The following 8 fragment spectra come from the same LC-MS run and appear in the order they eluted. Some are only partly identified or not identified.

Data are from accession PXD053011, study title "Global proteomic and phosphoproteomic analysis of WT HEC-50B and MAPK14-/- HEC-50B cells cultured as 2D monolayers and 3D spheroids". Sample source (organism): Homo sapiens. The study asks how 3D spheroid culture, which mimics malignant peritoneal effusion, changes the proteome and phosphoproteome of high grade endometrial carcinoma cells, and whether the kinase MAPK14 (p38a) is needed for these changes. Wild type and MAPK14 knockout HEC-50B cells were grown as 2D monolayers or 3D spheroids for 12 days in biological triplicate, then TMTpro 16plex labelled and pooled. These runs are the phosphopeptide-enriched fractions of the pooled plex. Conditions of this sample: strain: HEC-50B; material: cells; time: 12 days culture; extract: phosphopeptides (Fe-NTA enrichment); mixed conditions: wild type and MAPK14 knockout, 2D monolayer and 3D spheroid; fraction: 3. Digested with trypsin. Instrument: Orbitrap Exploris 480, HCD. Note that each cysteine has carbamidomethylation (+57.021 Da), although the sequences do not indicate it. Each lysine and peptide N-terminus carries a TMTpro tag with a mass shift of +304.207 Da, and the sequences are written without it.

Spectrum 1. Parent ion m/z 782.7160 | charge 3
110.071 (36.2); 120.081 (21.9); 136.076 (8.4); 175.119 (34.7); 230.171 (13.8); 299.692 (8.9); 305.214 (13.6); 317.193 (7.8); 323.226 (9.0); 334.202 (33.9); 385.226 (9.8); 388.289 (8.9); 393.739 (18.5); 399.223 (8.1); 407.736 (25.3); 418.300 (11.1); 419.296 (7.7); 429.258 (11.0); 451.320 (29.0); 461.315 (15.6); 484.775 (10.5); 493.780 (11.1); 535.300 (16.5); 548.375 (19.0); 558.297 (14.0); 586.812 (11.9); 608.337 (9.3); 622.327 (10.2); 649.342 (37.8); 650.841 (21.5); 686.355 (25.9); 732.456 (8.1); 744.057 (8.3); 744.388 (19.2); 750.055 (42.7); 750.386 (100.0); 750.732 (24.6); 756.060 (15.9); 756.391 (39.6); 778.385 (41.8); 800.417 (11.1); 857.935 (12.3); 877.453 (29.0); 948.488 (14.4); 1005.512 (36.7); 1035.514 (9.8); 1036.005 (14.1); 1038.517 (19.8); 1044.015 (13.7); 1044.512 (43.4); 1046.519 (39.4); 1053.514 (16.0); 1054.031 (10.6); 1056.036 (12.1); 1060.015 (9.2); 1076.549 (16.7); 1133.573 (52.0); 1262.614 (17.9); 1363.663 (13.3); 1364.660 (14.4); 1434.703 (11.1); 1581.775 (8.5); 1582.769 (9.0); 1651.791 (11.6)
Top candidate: RHS[+79.9663]FATEGAGAVENFAAAR
Posterior probability: 99%
Share of listed intensity explained: 60%
Cleavages seen: 16 of 18
Assignments:
imm(H): 110.07
imm(F): 120.08
y1: 175.12
b2^2: 299.69
whole tag: 305.21
y3: 317.19
b3-H3PO4^2: 334.20
b4-H3PO4^2: 407.74
b1: 461.32
b6-H3PO4^2: 493.78
y5: 535.30
b7-H3PO4^2: 558.30
b8-H3PO4^2: 586.81
b9-H3PO4^2: 622.33
y6: 649.34
b10-H3PO4^2: 650.84
b11-H3PO4^2: 686.36
parent-H3PO4^3: 750.06
parent-H3PO4^3 13C: 750.39
y7: 778.39
b13-H3PO4^2: 800.42
y8: 877.45
y9: 948.49
y10: 1005.51
y11: 1076.55
y12: 1133.57
y13: 1262.61
y14: 1363.66
y14 13C: 1364.66
y15: 1434.70
y16: 1581.78
y16 13C: 1582.77

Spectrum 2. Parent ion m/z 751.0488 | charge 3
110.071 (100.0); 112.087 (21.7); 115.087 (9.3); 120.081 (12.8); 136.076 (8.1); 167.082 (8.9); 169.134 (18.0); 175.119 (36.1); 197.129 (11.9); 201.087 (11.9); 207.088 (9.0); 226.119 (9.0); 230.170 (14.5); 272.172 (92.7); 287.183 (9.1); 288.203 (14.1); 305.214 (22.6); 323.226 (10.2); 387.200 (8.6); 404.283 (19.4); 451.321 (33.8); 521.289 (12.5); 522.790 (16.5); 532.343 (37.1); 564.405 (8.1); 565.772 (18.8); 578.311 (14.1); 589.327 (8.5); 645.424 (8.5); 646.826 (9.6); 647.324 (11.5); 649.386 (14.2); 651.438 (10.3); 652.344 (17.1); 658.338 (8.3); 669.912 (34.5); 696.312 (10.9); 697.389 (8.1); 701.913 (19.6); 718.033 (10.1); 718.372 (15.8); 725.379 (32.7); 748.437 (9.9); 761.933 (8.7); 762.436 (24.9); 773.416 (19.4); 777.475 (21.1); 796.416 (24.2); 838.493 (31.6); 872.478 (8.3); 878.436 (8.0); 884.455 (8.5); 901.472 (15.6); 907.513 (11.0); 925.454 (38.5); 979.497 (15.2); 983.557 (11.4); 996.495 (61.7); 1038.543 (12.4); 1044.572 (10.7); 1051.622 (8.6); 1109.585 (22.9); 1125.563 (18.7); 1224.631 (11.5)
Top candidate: SS[+79.9663]QIGAVVSHQSSVIPDR
Posterior probability: 55%
Close rivals: S[+79.9663]SQIGAVVSHQSSVIPDR (confidence 30%)
Too few site-determining ions to place the modification firmly.
Assignments (top candidate):
imm(H): 110.07
imm(R-NH3): 112.09
y1: 175.12
whole tag: 305.21
y3: 387.20
b3-H3PO4: 589.33
y7: 773.42
y8-NH3: 884.46
y8: 901.47
y9: 1038.54
y10: 1125.56
y11: 1224.63

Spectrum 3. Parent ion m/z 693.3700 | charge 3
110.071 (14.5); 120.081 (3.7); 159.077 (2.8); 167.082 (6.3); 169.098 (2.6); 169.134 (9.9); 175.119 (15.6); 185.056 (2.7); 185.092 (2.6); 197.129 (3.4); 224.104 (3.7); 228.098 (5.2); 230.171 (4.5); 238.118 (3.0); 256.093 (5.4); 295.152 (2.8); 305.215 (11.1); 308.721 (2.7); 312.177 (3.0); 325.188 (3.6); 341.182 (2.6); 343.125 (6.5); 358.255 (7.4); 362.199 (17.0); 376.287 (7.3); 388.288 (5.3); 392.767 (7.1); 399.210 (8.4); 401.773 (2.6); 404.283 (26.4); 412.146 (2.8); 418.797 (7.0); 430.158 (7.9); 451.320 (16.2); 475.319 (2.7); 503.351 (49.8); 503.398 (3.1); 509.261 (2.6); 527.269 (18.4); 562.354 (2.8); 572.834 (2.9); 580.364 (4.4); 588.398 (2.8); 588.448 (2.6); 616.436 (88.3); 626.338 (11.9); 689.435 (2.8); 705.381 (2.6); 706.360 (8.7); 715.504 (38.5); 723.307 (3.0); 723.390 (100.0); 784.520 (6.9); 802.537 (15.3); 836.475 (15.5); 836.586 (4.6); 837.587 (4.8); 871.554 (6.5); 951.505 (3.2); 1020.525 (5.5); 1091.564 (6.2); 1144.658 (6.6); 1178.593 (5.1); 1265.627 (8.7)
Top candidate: VVLVSSAS[+79.9663]DIPVQSHR
Posterior probability: 95%
Share of listed intensity explained: 78%
Cleavages seen: 13 of 15
Assignments:
imm(H): 110.07
SA internal: 159.08
PV-CO internal: 169.13
y1: 175.12
PV internal: 197.13
y2-NH3: 295.15
whole tag: 305.22
y2: 312.18
PVQ internal: 325.19
y6^2: 362.20
a1: 376.29
y3: 399.21
b1: 404.28
b2: 503.35
y4-H2O: 509.26
y4: 527.27
b3: 616.44
y5: 626.34
y6-H2O: 705.38
y6-NH3: 706.36
b4: 715.50
y6: 723.39
b5-H2O: 784.52
b5: 802.54
y7: 836.48
b6-H2O: 871.55
y8: 951.51
y9-H3PO4: 1020.53
y10-H3PO4: 1091.56
b9-H3PO4: 1144.66
y11-H3PO4: 1178.59
y12-H3PO4: 1265.63

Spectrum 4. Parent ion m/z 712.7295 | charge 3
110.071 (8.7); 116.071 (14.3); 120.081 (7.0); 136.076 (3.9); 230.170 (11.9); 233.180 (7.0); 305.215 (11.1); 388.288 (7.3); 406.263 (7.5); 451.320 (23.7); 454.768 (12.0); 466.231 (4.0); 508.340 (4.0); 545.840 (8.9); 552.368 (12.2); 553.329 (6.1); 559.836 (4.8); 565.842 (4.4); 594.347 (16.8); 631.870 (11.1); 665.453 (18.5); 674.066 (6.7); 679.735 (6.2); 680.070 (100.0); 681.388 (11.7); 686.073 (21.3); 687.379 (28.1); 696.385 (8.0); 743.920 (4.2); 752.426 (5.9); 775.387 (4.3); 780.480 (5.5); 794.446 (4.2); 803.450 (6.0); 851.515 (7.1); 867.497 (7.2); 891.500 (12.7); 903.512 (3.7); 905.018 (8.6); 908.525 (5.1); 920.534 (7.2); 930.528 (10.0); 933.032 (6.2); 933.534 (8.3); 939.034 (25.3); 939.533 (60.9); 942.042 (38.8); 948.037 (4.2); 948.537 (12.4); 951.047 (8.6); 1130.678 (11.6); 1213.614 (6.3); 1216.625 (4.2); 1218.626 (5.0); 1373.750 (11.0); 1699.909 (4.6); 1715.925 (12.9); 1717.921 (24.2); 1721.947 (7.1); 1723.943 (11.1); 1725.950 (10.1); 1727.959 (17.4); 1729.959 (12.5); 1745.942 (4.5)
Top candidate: TFQARPLS[+79.9663]ADLTK
Posterior probability: 99%
Share of listed intensity explained: 43%
Cleavages seen: 11 of 12
Assignments:
imm(F): 120.08
whole tag: 305.22
b1: 406.26
y1: 451.32
b5^2: 454.77
y2: 552.37
b2: 553.33
b7^2: 559.84
y8-H3PO4^2: 565.84
b8-H3PO4^2: 594.35
y3: 665.45
parent-H3PO4^3: 680.07
b3: 681.39
b10-H3PO4^2: 687.38
b11-H3PO4^2: 743.92
b4: 752.43
y4: 780.48
b12-H3PO4^2: 794.45
y5: 851.52
b5-NH3: 891.50
b5: 908.53
y6-H3PO4: 920.53
y8-H3PO4: 1130.68
b10-H3PO4: 1373.75

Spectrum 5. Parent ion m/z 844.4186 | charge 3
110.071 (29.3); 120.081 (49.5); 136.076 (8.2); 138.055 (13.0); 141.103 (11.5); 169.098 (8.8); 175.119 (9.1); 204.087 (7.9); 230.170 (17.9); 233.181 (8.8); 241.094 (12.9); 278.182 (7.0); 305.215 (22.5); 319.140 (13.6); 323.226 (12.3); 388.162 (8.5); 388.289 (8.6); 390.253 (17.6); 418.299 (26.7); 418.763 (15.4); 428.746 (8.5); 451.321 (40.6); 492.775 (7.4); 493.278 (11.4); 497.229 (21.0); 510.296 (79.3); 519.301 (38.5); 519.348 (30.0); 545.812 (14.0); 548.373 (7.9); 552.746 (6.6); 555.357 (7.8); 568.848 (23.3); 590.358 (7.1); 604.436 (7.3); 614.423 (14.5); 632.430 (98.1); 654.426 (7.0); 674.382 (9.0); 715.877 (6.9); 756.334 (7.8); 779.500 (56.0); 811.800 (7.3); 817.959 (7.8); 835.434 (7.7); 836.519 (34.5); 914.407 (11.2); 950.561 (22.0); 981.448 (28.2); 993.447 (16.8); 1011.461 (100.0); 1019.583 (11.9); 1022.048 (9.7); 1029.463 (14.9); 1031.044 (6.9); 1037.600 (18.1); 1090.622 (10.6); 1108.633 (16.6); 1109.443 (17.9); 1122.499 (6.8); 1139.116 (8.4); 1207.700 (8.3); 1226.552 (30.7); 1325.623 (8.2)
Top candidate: LTIFGNSAVSQPASSSNHS[+79.9663]SR
Posterior probability: 25%
Close rivals: LTIFGNSAVSQPASSS[+79.9663]NHSSR (confidence 25%); LTIFGNSAVSQPASS[+79.9663]SNHSSR (confidence 20%); LTIFGNSAVSQPASSSNHSS[+79.9663]R (confidence 15%)
Too few site-determining ions to place the modification firmly.
Assignments (top candidate):
imm(H): 110.07
imm(F): 120.08
PA-CO internal: 141.10
PA internal: 169.10
y1: 175.12
whole tag: 305.22
FGN internal: 319.14
b1: 418.30
b2: 519.35
a3: 604.44
b3-H2O: 614.42
b3: 632.43
y7-H3PO4: 756.33
b4: 779.50
b5: 836.52
y9-H3PO4: 914.41
b6: 950.56
y10-H3PO4: 1011.46
b7-H2O: 1019.58
b7: 1037.60
b8-H2O: 1090.62
b8: 1108.63
y10: 1109.44
b9: 1207.70
y12-H3PO4: 1226.55
y13-H3PO4: 1325.62

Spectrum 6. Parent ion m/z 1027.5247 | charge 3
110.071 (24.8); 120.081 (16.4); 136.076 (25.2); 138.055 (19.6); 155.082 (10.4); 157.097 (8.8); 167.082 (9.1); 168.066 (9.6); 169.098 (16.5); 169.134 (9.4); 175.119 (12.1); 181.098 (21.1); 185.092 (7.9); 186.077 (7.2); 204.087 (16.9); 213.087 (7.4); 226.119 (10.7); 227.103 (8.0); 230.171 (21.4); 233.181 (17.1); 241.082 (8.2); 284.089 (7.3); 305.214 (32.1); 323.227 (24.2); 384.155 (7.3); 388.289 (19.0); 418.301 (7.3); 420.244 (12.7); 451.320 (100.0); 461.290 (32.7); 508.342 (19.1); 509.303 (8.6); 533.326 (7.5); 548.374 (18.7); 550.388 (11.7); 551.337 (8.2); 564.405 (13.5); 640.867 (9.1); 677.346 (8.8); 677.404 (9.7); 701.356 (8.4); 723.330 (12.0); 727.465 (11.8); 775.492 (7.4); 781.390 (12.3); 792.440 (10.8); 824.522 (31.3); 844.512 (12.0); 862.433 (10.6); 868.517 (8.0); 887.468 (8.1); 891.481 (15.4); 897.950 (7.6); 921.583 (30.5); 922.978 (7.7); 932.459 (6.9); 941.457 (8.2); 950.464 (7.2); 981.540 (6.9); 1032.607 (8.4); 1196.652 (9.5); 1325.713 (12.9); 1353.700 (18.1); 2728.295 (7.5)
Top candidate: RSDLDLGYEPEGSASPT[+79.9663]PPYLK
Posterior probability: 75%
Close rivals: RSDLDLGYEPEGSAS[+79.9663]PTPPYLK (confidence 15%)
Too few site-determining ions to place the modification firmly.
Assignments (top candidate):
imm(Y): 136.08
whole tag: 305.21
y1: 451.32
y5^2: 461.29
y7-H3PO4^2: 551.34
y2: 564.41
b9^2: 677.35
y3: 727.47
b11-H2O^2: 781.39
y4: 824.52
b13^2: 862.43
b5: 891.48
b14^2: 897.95
y5: 921.58
b15-H2O^2: 932.46
b15^2: 941.46
b9: 1353.70

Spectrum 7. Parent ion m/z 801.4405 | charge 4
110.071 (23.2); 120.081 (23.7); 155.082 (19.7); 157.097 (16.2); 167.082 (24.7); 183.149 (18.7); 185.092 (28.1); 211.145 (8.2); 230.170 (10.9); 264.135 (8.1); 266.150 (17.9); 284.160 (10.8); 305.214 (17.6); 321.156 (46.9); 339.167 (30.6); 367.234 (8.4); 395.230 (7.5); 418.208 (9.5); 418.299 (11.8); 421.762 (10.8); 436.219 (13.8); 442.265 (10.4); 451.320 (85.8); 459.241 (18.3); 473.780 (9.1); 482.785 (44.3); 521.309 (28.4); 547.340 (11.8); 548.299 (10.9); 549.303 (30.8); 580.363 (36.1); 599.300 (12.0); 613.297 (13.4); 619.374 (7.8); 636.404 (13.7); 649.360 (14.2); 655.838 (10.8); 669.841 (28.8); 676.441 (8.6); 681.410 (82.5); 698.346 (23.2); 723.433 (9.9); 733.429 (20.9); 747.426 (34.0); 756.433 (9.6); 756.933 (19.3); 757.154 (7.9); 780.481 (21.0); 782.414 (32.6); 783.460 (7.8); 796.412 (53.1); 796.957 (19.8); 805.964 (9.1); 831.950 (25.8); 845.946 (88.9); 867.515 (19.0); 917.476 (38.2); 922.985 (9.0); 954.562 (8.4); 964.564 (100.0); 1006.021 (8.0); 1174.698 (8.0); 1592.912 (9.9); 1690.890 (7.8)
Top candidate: QDSRGS[+79.9663]PLLGPVVPGPSPIPSVTEK
Posterior probability: 80%
Close rivals: QDS[+79.9663]RGSPLLGPVVPGPSPIPSVTEK (confidence 20%)
Too few site-determining ions to place the modification firmly.
Assignments (top candidate):
GP internal: 155.08
PS-CO internal: 157.10
PS-H2O internal: 167.08
PL-CO internal: 183.15
PS internal: 185.09
PL internal: 211.15
PSV-H2O internal: 266.15
PSV internal: 284.16
whole tag: 305.21
PGPS internal: 339.17
LGPV internal: 367.23
PSPI internal: 395.23
PGPSP internal: 436.22
y1: 451.32
b6-H3PO4^2: 459.24
y6-H2O^2: 473.78
y6^2: 482.79
b2: 548.30
PGPSPI internal: 549.30
y2: 580.36
b8^2: 613.30
b10-H3PO4^2: 649.36
b9^2: 669.84
y3: 681.41
b10^2: 698.35
b12-H3PO4^2: 747.43
y12^2: 756.93
y4: 780.48
b12^2: 796.41
b13-H3PO4^2: 796.96
b13^2: 845.95
y5: 867.52
b6-H3PO4: 917.48
b15^2: 922.99
y6: 964.56
b17-H2O^2: 1006.02
y8: 1174.70
b13-H3PO4: 1592.91
b13: 1690.89

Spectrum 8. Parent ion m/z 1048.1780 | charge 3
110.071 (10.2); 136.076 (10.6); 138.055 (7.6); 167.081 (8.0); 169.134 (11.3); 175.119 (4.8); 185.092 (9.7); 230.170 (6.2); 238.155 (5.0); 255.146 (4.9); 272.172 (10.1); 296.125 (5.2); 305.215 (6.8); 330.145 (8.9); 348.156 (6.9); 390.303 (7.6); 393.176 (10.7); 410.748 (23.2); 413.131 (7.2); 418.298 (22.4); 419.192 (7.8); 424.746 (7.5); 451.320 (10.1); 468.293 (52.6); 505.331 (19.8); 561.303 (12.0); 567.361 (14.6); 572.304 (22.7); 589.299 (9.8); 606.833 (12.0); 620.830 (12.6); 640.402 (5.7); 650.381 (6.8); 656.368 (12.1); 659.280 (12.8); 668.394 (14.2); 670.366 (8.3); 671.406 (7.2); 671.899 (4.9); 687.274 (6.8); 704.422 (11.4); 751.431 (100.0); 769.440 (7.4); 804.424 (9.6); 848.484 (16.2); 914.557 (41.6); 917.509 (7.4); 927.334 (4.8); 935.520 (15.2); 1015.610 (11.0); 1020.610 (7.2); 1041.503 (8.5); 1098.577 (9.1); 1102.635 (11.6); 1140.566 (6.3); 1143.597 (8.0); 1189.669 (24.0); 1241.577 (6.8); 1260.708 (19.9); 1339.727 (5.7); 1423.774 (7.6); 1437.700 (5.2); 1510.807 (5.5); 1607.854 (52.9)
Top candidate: ISYT[+79.9663]PPES[+79.9663]PVPSYASSTPLHVPVPR
Posterior probability: 99%
Share of listed intensity explained: 68%
Cleavages seen: 16 of 24
Assignments:
imm(H): 110.07
imm(Y): 136.08
PS-H2O internal: 167.08
y1: 175.12
PS internal: 185.09
y2-NH3: 255.15
y2: 272.17
whole tag: 305.22
PSY-H2O internal: 330.15
PSY internal: 348.16
a1: 390.30
b1: 418.30
PSYA internal: 419.19
y4: 468.29
b2: 505.33
y5: 567.36
a3: 640.40
b3-H2O: 650.38
b3: 668.39
PPES[+79.9663]PV internal: 687.27
y6: 704.42
b4-H3PO4: 751.43
y15^2: 804.42
b5-H3PO4: 848.48
y8: 914.56
y9: 1015.61
y19-H2O^2: 1041.50
y21-H3PO4^2: 1098.58
y10: 1102.64
y11: 1189.67
b8-H3PO4: 1241.58
y12: 1260.71
y13: 1423.77
b10-H3PO4: 1437.70
y14: 1510.81
y15: 1607.85